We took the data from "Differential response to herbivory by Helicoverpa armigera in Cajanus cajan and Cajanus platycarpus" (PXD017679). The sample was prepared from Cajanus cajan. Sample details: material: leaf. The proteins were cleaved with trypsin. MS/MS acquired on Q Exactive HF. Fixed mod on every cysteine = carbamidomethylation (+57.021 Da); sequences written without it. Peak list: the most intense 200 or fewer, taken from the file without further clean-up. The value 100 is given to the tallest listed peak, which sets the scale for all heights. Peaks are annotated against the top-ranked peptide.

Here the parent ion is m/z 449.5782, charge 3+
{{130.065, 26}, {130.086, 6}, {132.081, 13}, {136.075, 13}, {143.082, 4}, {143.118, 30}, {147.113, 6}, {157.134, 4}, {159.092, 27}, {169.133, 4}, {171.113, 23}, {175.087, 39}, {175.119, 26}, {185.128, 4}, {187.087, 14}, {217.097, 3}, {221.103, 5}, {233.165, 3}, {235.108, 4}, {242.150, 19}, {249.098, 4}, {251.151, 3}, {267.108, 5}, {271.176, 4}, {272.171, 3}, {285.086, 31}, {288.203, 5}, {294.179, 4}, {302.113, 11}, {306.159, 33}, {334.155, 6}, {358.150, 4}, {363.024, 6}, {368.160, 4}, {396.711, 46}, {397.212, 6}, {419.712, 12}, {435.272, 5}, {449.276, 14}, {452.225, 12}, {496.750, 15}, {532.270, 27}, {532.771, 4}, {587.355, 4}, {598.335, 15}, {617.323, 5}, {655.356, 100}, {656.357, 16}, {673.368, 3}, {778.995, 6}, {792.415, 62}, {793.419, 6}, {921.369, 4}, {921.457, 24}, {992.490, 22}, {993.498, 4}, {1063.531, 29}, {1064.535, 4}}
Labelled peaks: 175.119 y_1+ +R, 288.203 y_2+ +L, 435.272 y_3+ +F, 598.335 y_4+ +Y, 655.356 y_5+ +G, 792.415 y_6+ +H, 396.711 y_6++, 921.457 y_7+ +E, 992.490 y_8+ +A, 496.750 y_8++, 1063.531 y_9+ +A, 532.270 y_9++, 617.323 y_11++ +GI, 171.113 b_2+ +LG, 271.176 y_2-NH3+, 452.225 y_7-H2O++, 143.118 a_2+, 143.082 internal AA, 157.134 internal IA-CO, 185.128 internal IA, 242.150 internal GIA, 249.098 internal EH-H2O, 267.108 internal EH, 358.150 internal HGY, 368.160 internal GYF, 136.075 Y immonium, 397.212 y_6++ M+1, 532.771 y_9++ M+1, 656.357 y_5+ M+1, 793.419 y_6+ M+1, 993.498 y_8+ M+1, 1064.535 y_9+ M+1
Leading candidate: LGIAAEHGYFLR (50%); else LGLAAEHGYFLR (25%); else IGLAAEHGYFLR (25%)
These differ only by I and L, which have the same mass.
Measured neutral mass: 1345.713 Da